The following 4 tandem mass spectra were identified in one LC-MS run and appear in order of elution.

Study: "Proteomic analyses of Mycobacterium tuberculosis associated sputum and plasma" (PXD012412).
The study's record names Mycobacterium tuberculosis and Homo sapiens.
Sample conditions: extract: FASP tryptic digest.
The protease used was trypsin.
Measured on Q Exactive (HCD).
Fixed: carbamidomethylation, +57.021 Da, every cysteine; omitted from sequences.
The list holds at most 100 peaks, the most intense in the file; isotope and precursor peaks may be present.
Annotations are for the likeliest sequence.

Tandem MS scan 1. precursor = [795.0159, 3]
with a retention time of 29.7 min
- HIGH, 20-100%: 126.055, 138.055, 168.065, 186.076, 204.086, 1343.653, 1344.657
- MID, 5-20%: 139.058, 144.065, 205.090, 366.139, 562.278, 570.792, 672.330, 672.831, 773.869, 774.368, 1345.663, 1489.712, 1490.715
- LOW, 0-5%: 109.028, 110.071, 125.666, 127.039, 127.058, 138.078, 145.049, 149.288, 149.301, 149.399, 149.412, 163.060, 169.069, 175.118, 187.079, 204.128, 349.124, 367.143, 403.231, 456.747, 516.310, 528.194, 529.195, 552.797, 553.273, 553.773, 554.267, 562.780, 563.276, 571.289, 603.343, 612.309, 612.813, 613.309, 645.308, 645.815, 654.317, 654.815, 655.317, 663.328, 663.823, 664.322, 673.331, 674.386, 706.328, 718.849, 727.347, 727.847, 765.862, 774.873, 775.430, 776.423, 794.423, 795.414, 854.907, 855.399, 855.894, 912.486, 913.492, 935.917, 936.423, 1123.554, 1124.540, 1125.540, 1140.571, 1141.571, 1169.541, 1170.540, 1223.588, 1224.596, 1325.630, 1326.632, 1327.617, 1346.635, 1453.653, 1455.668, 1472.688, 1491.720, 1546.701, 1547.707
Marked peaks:
ion	m/z
y(1) +R	175.118
y(5)	603.343
y(6) +A	674.386
y(7) +T	775.430
y(8) +H	912.486
y(8)^2+	456.747
b(3)-NH3	349.124
HexNAc fragment	138.055
HexNAc fragment	144.065
HexNAc-2H2O	168.065
HexNAc-H2O	186.076
HexNAc	204.086
HexHexNAc	366.139
Hex2HexNAc	528.194
Y0^2+	570.792
Y1^2+	672.330
Y2^2+	773.869
Y4^2+	935.917
Y0	1140.571
Y1	1343.653
Y1+Fuc	1489.712
H immonium	110.071
HexNAc fragment isotope	139.058
HexNAc-2H2O isotope	169.069
HexNAc-H2O isotope	187.079
HexNAc isotope	205.090
HexHexNAc isotope	367.143
Hex2HexNAc isotope	529.195
Y0^2+ isotope	571.289
Y1^2+ isotope	672.831
Y1^2+ 2nd isotope	673.331
Y2^2+ isotope	774.368
Y2^2+ 2nd isotope	774.873
y(8) isotope	913.492
Y4^2+ isotope	936.423
Y0 isotope	1141.571
Y1 isotope	1344.657
Y1 2nd isotope	1345.663
Y1+Fuc isotope	1490.715
Y1+Fuc 2nd isotope	1491.720
Match: NN(HexNAc3Hex3Fuc1)HTASILDR selected as M+1
How sure: 90%
Mods: an N-glycan of composition HexNAc3Hex3Fuc1 on N2; Bonds covered: 5 of 9

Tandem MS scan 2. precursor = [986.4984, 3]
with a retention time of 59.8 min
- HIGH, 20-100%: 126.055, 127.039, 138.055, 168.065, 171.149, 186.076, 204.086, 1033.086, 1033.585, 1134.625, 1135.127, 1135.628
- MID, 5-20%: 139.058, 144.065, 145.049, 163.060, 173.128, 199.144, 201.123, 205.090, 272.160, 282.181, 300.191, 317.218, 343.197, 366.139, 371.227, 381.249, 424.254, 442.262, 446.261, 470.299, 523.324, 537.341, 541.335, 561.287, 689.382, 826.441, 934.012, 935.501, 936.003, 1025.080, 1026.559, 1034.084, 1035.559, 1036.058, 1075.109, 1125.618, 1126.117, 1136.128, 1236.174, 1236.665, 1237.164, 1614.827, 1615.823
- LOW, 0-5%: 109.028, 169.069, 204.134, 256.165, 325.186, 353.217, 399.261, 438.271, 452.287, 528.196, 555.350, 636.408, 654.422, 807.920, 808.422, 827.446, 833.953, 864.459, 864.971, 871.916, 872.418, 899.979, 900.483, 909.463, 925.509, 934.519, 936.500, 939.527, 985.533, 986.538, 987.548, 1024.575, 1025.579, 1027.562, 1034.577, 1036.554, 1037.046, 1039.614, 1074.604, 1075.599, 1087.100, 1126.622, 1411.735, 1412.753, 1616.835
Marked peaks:
ion	m/z
y(2) +GK	204.134
y(3) +I	317.218
y(4) +E	446.261
y(5) +D	561.287
y(6) +K	689.382
y(7) +H	826.441
y(8) +I	939.527
y(9) +S	1026.559
y(13)	1411.735
y(16)^2+ +AAL	833.953
y(18)^2+ +TV	934.012
b(2) +VV	199.144
b(3) +T	300.191
b(4) +V	399.261
b(5) +A	470.299
b(6) +A	541.335
b(7) +L	654.422
b(11)	1039.614
y(18)-NH3^2+	925.509
b(3)-H2O	282.181
b(4)-H2O	381.249
b(5)-H2O	452.287
b(6)-H2O	523.324
b(7)-H2O	636.408
a(2)	171.149
HexNAc fragment	138.055
HexNAc fragment	144.065
HexNAc-2H2O	168.065
HexNAc-H2O	186.076
HexNAc	204.086
HexHexNAc	366.139
Hex2HexNAc	528.196
Y0^2+	1033.086
Y1^2+	1134.625
Y2^2+	1236.174
internal-VT-CO	173.128
internal-VT	201.123
internal-AAL	256.165
internal-TVA	272.160
internal-TVAA	343.197
internal-VTVA	371.227
HexNAc fragment isotope	139.058
HexNAc-2H2O isotope	169.069
HexNAc isotope	205.090
y(7) isotope	827.446
y(18)^2+ isotope	934.519
y(9) isotope	1027.562
Y0^2+ isotope	1033.585
Y0^2+ 2nd isotope	1034.084
Y1^2+ isotope	1135.127
Y1^2+ 2nd isotope	1135.628
Y1^2+ 3rd isotope	1136.128
Y2^2+ isotope	1236.665
Y2^2+ 2nd isotope	1237.164
Match: VVTVAALGTN(HexNAc2Hex3)ISIHKDEIGK
How sure: 90%
Mods: an N-glycan of composition HexNAc2Hex3 on N10; Precursor mass error: -0.6 ppm; Bonds covered: 14 of 19

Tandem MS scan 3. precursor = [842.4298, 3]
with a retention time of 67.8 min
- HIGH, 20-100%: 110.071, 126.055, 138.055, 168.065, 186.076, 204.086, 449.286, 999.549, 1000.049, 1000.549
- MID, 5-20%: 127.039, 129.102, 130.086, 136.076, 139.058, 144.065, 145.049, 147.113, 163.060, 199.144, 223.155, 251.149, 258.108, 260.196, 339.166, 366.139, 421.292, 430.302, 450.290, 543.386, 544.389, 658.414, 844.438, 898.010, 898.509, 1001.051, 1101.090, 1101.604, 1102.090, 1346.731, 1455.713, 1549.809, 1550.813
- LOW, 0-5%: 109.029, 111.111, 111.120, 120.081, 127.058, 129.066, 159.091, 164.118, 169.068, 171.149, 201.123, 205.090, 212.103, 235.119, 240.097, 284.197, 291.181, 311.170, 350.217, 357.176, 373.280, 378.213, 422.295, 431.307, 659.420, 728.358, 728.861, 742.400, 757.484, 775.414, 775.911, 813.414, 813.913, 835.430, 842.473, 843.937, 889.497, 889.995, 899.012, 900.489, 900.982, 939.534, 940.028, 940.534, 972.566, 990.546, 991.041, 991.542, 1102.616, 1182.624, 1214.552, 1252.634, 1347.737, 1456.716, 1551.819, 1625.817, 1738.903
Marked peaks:
ion	m/z
y(1) +K	147.113
y(2) +I	260.196
y(3) +L	373.280
y(4) +G	430.302
y(5) +I	543.386
y(6) +D	658.414
y(7) +V	757.484
y(9) +SQ	972.566
y(12) +PNY	1346.731
y(13)^2+ +H	742.400
b(2) +VV	199.144
b(4) +LH	449.286
b(11)	1252.634
y(1)-H2O	129.102
y(1)-NH3	130.086
a(2)	171.149
a(4)	421.292
HexNAc fragment	138.055
HexNAc fragment	144.065
HexNAc-2H2O	168.065
HexNAc-H2O	186.076
HexNAc	204.086
HexHexNAc	366.139
Y0^2+	898.010
Y1^2+	999.549
Y2^2+	1101.090
internal-PN	212.103
internal-LH-CO	223.155
internal-HP	235.119
internal-LH	251.149
internal-IGL	284.197
internal-VLH	350.217
H immonium	110.071
Y immonium	136.076
HexNAc fragment isotope	139.058
HexNAc-2H2O isotope	169.068
HexNAc isotope	205.090
a(4) isotope	422.295
y(4) isotope	431.307
b(4) isotope	450.290
y(5) isotope	544.389
y(6) isotope	659.420
Y0^2+ isotope	898.509
Y0^2+ 2nd isotope	899.012
Y1^2+ isotope	1000.049
Y1^2+ 2nd isotope	1000.549
Y1^2+ 3rd isotope	1001.051
y(12) isotope	1347.737
Match: VVLHPN(HexNAc2Hex2)YSQVDIGLIK
How sure: 90%
Mods: an N-glycan of composition HexNAc2Hex2 on N6; Precursor mass error: -0.3 ppm; Bonds covered: 11 of 15

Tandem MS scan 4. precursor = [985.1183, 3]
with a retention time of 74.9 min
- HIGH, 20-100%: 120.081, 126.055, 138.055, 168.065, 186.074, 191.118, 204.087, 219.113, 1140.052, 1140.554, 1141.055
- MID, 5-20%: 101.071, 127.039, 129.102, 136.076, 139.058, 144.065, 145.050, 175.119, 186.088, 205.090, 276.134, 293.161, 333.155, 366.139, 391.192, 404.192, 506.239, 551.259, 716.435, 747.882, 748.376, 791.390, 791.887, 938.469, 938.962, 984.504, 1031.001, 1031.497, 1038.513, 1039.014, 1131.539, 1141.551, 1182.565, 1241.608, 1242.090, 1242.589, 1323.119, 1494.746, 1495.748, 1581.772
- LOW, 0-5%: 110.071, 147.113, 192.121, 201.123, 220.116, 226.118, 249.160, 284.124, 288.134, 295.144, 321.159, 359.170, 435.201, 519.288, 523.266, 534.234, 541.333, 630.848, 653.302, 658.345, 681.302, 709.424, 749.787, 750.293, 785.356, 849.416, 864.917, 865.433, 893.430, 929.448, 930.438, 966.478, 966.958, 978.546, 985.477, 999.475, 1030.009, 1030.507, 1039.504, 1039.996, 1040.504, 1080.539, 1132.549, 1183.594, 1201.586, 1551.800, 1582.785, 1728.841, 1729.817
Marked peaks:
ion	m/z
y(1) +R	175.119
y(3) +TD	391.192
y(4) +K	519.288
b(2) +AF	219.113
b(3) +G	276.134
b(4) +Q	404.192
b(5) +F	551.259
b(7) +FS	785.356
b(5)-NH3	534.234
b(6)-NH3	681.302
a(2)	191.118
a(5)	523.266
HexNAc fragment	138.055
HexNAc fragment	144.065
HexNAc-2H2O	168.065
HexNAc-H2O	186.074
HexNAc	204.087
HexHexNAc	366.139
Y0^2+	1038.513
Y1^2+	1140.052
internal-GQ	186.088
internal-PGE	284.124
internal-FF	295.144
internal-FGQ	333.155
Q immonium	101.071
F immonium	120.081
Y immonium	136.076
HexNAc fragment isotope	139.058
a(2) isotope	192.121
HexNAc isotope	205.090
b(2) isotope	220.116
Y0^2+ isotope	1039.014
Y1^2+ isotope	1140.554
Y1^2+ 2nd isotope	1141.055
Y1^2+ 3rd isotope	1141.551
Match: AFGQFFSPGEVIYNKTDR with an N-glycan of about 876 Da, composition not settled, taking the precursor as the M+1 isotope peak
How sure: 90%